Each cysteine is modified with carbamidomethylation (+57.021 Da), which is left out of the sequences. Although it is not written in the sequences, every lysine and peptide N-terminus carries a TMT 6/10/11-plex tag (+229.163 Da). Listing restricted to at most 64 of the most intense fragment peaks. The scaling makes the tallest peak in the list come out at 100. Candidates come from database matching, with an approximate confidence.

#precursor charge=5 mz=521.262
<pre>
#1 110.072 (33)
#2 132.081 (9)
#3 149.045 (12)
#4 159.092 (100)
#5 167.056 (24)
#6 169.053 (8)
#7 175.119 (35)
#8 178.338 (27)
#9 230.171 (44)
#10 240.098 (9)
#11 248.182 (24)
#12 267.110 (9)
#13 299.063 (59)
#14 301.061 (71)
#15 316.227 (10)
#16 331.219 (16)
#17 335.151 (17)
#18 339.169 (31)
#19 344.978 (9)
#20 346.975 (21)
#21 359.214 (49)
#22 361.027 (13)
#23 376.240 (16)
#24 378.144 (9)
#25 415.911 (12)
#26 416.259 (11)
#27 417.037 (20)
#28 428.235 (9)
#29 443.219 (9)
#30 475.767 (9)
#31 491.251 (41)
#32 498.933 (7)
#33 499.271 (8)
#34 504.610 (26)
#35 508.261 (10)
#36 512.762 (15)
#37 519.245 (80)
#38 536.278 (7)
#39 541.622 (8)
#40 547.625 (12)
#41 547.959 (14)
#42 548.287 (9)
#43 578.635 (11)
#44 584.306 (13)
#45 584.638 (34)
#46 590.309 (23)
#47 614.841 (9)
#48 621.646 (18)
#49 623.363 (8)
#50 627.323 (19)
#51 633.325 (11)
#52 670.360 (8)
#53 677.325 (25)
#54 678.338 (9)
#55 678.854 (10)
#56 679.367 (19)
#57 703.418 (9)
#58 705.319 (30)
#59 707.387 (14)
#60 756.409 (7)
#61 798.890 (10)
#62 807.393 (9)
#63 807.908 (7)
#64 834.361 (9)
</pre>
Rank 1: ECWEQEHEEREAEKVR (0.99)
Mods: only the fixed ones
Elemental formula: C104[13C]8H174N30[15N]2O37S
Cleavages seen: 9 of 15
Protein's organism: Homo sapiens
Observed mass: 2601.274 Da
Annotation: 175.119 y1, 316.227 y3^2+, 623.363 y8^2+, 415.911 y8^3+, 756.409 y10^2+, 504.610 y10^3+, 547.625 y11^3+, 590.309 y12^3+, 633.325 y13^3+, 359.214 b1, 519.245 b2, 705.319 b3, 834.361 b4, 614.841 y8-17^2+, 679.367 y9-17^2+, 331.219 a1, 491.251 a2, 677.325 a3, 267.110 int(EH), 110.072 imm H, 159.092 imm W, 230.171 tag ion, 547.959 y11^3+ isotope

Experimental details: Species: Homo sapiens. The proteins were cleaved with trypsin. Spectra from TripleTOF 5600, fragmentation method HCD.